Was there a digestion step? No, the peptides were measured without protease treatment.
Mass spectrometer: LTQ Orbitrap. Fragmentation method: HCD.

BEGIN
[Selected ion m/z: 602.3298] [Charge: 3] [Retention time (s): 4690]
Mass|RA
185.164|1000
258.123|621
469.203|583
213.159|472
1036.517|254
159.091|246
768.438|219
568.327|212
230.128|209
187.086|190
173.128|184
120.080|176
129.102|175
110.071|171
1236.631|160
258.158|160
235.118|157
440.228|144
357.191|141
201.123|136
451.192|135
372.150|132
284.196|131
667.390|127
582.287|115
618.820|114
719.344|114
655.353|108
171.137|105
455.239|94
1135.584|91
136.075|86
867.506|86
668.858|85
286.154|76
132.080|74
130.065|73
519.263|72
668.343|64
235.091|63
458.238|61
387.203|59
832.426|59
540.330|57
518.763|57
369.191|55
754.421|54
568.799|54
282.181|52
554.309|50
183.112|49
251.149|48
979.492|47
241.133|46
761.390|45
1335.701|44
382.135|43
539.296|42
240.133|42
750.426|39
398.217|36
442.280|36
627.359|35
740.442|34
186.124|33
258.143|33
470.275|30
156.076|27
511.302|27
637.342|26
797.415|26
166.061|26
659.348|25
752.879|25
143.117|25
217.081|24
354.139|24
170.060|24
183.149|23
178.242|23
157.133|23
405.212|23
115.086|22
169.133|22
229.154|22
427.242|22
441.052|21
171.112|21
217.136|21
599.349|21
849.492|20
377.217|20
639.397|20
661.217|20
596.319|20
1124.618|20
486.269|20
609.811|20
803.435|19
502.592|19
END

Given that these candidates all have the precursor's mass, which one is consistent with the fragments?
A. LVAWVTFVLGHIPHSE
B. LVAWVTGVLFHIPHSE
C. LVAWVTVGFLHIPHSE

C, sequence LVAWVTVGFLHIPHSE. The b and y ions that match come to 14 for A, 15 for B and 17 for C.

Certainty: very high
Peaks accounted for:
mz,ion
110.071,Imm-H
120.080,Imm-F
143.117,internal VA-CO
159.091,Imm-W
171.112,internal VA
173.128,internal VT-CO
183.112,internal VT-H2O
185.164,a2
201.123,internal VT
213.159,b2
217.081,y2-H2O
230.128,internal AW-CO
235.091,y2
235.118,internal PH
240.133,internal TVG-H2O
251.149,internal LH
258.123,internal AW
258.143,internal TVG
258.158,internal WV-CO
284.196,b3
286.154,internal WV
354.139,y3-H2O
357.191,internal VAW
369.191,internal WVT-H2O
372.150,y3
387.203,internal WVT
398.217,internal FLH
405.212,internal TVGF
442.280,a4
451.192,y4-H2O
455.239,internal GFLH
458.238,internal AWVT
469.203,y4
470.275,b4
486.269,internal WVTV
511.302,internal FLHI
518.763,y9^2
519.263,y9^2 13C
582.287,y5
596.319,p-H2O^3
609.811,y11-H2O^2
618.820,y11^2
659.348,y12-H2O^2
719.344,y6
761.390,y13^2
832.426,y7
979.492,y8
1036.517,y9
1135.584,y10
1236.631,y11
1335.701,y12